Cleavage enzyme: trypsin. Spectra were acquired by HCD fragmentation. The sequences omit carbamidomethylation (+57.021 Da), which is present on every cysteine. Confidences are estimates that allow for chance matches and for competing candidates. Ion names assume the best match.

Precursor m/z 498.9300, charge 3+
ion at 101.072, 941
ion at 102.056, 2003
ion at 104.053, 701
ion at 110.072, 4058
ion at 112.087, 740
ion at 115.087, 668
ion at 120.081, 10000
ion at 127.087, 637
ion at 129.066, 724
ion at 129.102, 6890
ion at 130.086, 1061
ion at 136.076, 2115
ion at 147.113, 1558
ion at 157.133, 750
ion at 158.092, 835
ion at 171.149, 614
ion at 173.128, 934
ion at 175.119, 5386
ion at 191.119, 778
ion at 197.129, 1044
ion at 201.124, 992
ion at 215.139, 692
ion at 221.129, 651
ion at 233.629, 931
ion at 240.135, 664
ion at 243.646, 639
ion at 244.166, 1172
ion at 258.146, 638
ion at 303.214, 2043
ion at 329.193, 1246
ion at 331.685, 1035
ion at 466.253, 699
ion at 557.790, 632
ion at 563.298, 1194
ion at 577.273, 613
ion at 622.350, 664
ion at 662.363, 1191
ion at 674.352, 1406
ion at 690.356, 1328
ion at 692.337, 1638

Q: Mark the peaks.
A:
- 175.119: y1
- 303.214: y2
- 563.298: y4
- 692.337: y5
- 674.352: y11++
- 577.273: b5
- 690.356: b6
- 158.092: y1-NH3
- 191.119: a2
- 662.363: a6
- 173.128: internal SL-CO
- 201.124: internal SL
- 240.135: internal EK-H2O
- 258.146: internal EK
- 102.056: immonium E
- 104.053: immonium M
- 112.087: immonium R-NH3
- 120.081: immonium F

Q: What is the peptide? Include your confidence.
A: FADRSLLEMEKR
Estimated confidence: firm
Lower-ranked matches: none